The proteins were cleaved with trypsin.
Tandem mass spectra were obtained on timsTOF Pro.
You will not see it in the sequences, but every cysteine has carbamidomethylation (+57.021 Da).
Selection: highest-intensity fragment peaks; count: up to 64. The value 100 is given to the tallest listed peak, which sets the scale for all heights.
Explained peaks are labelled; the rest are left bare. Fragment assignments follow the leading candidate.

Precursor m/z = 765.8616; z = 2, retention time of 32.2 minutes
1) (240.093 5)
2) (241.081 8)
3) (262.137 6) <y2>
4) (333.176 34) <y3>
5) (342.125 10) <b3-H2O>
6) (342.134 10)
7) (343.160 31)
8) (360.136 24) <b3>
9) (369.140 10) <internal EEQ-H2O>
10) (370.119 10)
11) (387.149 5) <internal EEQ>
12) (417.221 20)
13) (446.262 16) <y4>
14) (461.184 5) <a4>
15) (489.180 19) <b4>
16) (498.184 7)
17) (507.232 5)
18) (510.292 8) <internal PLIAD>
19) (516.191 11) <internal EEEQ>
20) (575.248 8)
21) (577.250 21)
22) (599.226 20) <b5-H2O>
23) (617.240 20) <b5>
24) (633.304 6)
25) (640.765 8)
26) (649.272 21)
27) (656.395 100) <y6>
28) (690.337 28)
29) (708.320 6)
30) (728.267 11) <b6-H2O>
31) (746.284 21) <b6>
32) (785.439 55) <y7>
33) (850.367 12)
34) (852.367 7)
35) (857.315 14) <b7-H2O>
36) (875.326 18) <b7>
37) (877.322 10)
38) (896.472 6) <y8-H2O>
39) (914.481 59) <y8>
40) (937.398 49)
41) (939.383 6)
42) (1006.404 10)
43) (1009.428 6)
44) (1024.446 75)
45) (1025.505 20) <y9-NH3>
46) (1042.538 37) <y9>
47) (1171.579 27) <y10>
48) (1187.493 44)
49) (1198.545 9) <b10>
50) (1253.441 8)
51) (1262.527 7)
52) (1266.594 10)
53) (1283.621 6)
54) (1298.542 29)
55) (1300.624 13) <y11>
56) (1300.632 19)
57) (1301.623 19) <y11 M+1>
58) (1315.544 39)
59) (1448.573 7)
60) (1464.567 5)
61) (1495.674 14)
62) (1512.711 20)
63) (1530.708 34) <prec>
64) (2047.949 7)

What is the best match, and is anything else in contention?
1) TEEEQEEPLIADK: very strong, 99%
Looks chimeric with: DVQYSSCLCANGR/2 at m/z 765.33, with 343.160 -> b3 | 417.221 -> y4 | 577.250 -> y5 | 690.337 -> y6 | 850.367 -> y7 | 937.398 -> y8 | 1187.493 -> y10 | 1315.544 -> y11